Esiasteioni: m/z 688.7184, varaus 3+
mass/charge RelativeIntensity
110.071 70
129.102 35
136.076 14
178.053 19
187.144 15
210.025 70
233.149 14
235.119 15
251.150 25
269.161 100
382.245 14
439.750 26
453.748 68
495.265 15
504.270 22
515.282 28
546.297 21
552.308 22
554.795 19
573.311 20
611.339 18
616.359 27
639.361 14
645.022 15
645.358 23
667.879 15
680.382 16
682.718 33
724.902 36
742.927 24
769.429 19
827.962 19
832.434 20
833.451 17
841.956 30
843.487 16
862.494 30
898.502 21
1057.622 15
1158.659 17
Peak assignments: 110.071 imm H, 235.119 int PH, 251.150 y2-H2O, 269.161 y2, 382.245 y3, 453.748 b8 2+, 495.265 b9-H2O 2+, 504.270 b9 2+, 554.795 b10 2+, 573.311 b5, 611.339 b11 2+, 616.359 y5, 639.361 y11-H2O 2+, 667.879 b12 2+, 682.718 prec-H2O 3+, 724.902 b13 2+, 769.429 b7, 833.451 b15-NH3 2+, 841.956 b15 2+, 843.487 y7, 898.502 b16 2+, 1057.622 y9, 1158.659 y10
Putative IDs:
* SRNSKPVHTTILNPHIHL, probability 0.99
Molecular formula: C91H150N30O25
Calculated monoisotopic mass: 2063.1388 Da
Intensity explained: 61%
Bonds covered: 10 of 17
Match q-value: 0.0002
Protein match: Calcium/calmodulin-dependent protein kinase type II subunit alpha (CAMK2A, Q9UQM7)
Residues: 404-421
Protein's organism: Homo sapiens

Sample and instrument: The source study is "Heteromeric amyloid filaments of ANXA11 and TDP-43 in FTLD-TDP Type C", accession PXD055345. Taxonomy: Homo sapiens. Sample details: material: prefrontal cortex, sarkosyl-insoluble filament extract; clinical group: FTLD-TDP type C; extract: sarkosyl-insoluble, chymotrypsin digest; fraction: 3. Proteolysis was carried out with chymotrypsin. Instrument used: Q Exactive Plus. Fragmentation used: HCD.